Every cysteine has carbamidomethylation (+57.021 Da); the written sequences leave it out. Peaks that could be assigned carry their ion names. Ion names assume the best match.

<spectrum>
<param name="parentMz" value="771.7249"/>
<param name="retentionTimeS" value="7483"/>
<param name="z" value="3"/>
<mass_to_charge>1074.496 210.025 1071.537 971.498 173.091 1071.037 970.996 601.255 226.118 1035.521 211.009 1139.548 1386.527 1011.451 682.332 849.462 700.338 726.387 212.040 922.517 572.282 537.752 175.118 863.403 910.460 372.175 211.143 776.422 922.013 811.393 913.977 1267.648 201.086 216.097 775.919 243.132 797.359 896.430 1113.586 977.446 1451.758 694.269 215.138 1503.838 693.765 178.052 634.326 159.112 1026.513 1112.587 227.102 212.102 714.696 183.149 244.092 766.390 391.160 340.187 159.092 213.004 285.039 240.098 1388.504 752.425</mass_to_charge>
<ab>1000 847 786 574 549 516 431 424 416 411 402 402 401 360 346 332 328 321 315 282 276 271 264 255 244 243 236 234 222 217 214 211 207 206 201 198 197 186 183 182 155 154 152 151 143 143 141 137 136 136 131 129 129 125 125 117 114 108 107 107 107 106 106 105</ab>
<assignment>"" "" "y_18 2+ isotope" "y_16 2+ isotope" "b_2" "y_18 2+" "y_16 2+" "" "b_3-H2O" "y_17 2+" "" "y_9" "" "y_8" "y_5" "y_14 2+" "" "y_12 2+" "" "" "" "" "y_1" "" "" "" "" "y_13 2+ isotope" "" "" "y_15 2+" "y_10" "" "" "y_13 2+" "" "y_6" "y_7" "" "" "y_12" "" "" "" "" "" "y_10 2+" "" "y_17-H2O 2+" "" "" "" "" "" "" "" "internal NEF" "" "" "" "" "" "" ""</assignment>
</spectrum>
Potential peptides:
1. ATAENEFVALKKDVDCAYLR	99%
Modified residues: only the fixed ones | Elemental formula: C101H161N27O33S | Precursor mass error: +2.5 ppm | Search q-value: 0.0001 | Precursor neutral mass: 2312.153 Da

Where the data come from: The study's record names Homo sapiens and Mus musculus. Proteins were subjected to digestion with trypsin. Acquisition instrument: Q Exactive.